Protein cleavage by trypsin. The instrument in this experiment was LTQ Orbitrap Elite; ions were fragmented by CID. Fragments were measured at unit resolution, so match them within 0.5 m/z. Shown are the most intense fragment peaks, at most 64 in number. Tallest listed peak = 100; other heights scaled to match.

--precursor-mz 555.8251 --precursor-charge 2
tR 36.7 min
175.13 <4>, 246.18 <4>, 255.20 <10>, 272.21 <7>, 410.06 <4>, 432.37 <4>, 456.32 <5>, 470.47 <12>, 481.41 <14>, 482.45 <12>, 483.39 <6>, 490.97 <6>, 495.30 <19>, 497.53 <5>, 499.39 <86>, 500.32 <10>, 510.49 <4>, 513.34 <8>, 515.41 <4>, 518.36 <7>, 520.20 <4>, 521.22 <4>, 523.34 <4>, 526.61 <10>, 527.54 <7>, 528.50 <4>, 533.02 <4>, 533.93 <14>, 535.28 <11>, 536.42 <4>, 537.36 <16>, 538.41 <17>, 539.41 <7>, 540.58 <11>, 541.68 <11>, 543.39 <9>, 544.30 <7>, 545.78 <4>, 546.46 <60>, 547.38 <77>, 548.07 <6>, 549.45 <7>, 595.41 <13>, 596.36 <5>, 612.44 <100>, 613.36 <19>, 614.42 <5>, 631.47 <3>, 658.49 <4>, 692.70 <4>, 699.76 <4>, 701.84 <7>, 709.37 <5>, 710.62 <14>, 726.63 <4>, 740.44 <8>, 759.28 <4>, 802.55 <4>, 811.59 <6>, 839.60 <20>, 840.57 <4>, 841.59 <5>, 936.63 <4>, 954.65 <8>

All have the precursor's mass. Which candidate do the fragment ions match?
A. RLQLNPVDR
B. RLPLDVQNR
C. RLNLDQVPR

C, sequence RLNLDQVPR. How many b and y ions does each candidate match? 4 for A, 6 for B and 11 for C.

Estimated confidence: very high, 99%
Fragment annotation: y1 at 175.13; y2 at 272.21; y4 at 499.39; y7 at 841.59; y8 at 954.65; b4 at 497.53; b5 at 612.44; b6 at 740.44; b7 at 839.60; y2-NH3 at 255.20; y4-H2O at 481.41; b5-NH3 at 595.41; a7 at 811.59; precursor-H2O²⁺ at 546.46; y4+i at 500.32; b5+i at 613.36; b7+i at 840.57